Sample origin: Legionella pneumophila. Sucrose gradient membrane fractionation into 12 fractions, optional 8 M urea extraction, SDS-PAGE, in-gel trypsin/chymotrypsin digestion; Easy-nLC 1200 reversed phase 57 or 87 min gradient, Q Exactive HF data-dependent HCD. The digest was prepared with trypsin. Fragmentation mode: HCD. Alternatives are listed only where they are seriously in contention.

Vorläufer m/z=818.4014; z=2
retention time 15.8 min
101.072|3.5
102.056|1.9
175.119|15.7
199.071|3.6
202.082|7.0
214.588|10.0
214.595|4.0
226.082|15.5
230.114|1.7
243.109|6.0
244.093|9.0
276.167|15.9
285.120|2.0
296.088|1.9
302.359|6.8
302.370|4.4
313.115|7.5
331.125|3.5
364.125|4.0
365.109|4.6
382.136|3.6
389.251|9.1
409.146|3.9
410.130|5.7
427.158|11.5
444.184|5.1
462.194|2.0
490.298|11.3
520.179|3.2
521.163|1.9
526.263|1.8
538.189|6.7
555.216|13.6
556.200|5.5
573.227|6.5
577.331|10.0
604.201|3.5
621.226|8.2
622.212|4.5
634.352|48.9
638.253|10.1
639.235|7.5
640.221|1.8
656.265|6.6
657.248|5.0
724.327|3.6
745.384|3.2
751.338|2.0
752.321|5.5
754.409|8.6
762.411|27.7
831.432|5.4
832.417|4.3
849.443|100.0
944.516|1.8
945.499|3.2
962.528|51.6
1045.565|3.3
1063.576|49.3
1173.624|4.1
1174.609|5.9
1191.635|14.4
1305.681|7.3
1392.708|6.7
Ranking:
  ENSNQTLSQGSTLTR (very high)
Modifications: none; Theoretical neutral mass: 1634.7860 Da; Mass error: +1.4 ppm; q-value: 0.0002; Measured neutral mass: 1634.788 Da
Labelled peaks:
imm(Q): 101.072
a1: 102.056
y1: 175.119
NS internal: 202.082
b2-H2O: 226.082
QT internal: 230.114
NQ internal: 243.109
b2: 244.093
y2: 276.167
b3-H2O: 313.115
b3: 331.125
y3: 389.251
b4-H2O: 427.158
NSNQ internal: 444.184
y4: 490.298
b5-H2O: 555.216
b5-NH3: 556.200
b5: 573.227
y5: 577.331
y6: 634.352
b6-H2O: 656.265
b6-NH3: 657.248
y7-NH3: 745.384
y7: 762.411
y8-H2O: 831.432
y8-NH3: 832.417
y8: 849.443
y9-H2O: 944.516
y9-NH3: 945.499
y9: 962.528
y10-H2O: 1045.565
y10: 1063.576
y11-H2O: 1173.624
y11-NH3: 1174.609
y11: 1191.635
y12: 1305.681
y13: 1392.708